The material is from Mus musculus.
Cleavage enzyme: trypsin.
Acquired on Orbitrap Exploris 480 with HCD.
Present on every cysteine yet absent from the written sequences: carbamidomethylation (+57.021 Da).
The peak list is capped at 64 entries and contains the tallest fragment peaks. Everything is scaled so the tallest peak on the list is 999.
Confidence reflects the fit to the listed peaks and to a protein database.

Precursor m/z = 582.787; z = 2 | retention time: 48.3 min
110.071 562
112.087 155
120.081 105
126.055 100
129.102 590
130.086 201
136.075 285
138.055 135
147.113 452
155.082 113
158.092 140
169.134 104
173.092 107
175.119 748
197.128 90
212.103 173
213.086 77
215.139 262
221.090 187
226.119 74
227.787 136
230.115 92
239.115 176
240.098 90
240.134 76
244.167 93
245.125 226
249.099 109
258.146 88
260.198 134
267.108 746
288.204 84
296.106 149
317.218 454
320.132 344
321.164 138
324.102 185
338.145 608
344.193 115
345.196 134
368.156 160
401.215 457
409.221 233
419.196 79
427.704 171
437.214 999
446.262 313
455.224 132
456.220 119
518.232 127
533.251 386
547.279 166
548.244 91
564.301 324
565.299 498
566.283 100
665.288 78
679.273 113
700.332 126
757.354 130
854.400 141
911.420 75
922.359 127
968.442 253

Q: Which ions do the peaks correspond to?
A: 112.087 is immonium R-NH3, 158.092 is y1-NH3+, 169.134 is a2+, 175.119 is y1+, 197.128 is b2+, 212.103 is int(PGG), 401.215 is y3+, 427.704 is y8++, 456.220 is y9++, 533.251 is y11++, 700.332 is y6+, 757.354 is y7+, 854.400 is y8+, 911.420 is y9+, 968.442 is y10+

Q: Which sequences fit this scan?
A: VPGGPGPSDPER
Estimated probability: 0.99

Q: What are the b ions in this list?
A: b2.

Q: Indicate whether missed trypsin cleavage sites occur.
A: Zero.